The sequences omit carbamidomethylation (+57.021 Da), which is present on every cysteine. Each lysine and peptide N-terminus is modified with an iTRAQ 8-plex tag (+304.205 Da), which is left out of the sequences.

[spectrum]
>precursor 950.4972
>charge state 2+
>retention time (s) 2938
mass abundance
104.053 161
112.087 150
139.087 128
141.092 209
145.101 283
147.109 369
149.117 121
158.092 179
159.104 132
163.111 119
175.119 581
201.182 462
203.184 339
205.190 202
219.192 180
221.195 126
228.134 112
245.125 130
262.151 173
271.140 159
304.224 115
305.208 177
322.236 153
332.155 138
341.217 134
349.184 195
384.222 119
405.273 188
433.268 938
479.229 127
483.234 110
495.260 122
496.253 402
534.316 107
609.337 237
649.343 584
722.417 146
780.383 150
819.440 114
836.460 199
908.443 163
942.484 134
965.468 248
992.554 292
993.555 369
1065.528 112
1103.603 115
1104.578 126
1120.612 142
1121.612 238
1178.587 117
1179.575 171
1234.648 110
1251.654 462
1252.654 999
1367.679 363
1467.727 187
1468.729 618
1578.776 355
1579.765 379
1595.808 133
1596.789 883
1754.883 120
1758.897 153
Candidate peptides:
1) QTDMQGVNLLFSSR [99%]
Error: -1.5 ppm; Matched intensity: 45%; Backbone bonds with an ion: 13 of 13; Protein: Uncharacterized protein (LOC102189753, A0A452FKE5); Protein positions: 118-131; Order not fixed by the main ion series: none
Annotation: 104.053 is M immonium, 112.087 is R-NH3 immonium, 158.092 is y1-NH3, 175.119 is y1, 228.134 is internal-NL, 245.125 is y2-NH3, 262.151 is y2, 271.140 is internal-GVN, 332.155 is y3-NH3, 341.217 is internal-NLL, 349.184 is y3, 384.222 is internal-GVNL, 405.273 is a1, 433.268 is b1, 479.229 is y4-NH3, 496.253 is y4, 534.316 is b2, 609.337 is y5, 649.343 is b3, 722.417 is y6, 780.383 is b4, 819.440 is y7-NH3, 836.460 is y7, 908.443 is b5, 965.468 is b6, 992.554 is y9, 1120.612 is y10, 1178.587 is b8, 1251.654 is y11, 1467.727 is y13

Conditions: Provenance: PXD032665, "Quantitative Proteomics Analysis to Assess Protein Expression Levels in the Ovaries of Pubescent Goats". Sample species: Capra hircus. Sample details: strain: Anhui white goat; material: ovary; itraq mix: prepubertal and pubertal ovaries. Proteins were digested with trypsin. Measurements were performed with Q Exactive HF as the instrument.